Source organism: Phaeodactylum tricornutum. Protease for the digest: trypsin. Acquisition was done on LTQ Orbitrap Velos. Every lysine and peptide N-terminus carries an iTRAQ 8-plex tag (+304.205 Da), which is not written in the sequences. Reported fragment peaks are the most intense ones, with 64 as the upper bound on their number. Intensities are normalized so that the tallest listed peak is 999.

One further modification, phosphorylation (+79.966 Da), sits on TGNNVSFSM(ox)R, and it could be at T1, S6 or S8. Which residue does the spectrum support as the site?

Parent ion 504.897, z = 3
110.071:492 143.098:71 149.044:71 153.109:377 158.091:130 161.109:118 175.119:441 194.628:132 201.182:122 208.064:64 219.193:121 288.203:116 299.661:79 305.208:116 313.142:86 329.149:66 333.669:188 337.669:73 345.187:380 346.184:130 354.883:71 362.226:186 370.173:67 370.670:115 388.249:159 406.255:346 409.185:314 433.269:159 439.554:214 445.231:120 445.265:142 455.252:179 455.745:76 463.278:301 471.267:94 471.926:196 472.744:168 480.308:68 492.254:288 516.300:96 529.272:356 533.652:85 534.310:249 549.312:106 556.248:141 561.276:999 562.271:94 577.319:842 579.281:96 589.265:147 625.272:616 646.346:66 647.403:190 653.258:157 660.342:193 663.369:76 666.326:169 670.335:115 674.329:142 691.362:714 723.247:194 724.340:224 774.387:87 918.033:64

TGNNVS(ph)FSM(ox)R, with S6 as the site. Compatible with y3 at 409.185 and y4 at 556.248: S6. Not compatible: S8. Judged by b1 at 406.255, b3 at 577.319 and b4 at 691.362, the fit is to S6 and not to T1.

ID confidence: firm
Peak labels: [(158.091, "y1-NH3"), (175.119, "y1"), (305.208, "tag ion"), (313.142, "y5-H3PO4++"), (345.187, "y3-CH4SO"), (406.255, "b1"), (409.185, "y3"), (445.265, "b2-H2O"), (463.278, "b2"), (492.254, "y4-CH4SO"), (556.248, "y4"), (577.319, "b3"), (625.272, "y5-H3PO4"), (663.369, "a4"), (674.329, "b4-NH3"), (691.362, "b4"), (723.247, "y5"), (724.340, "y6-H3PO4")]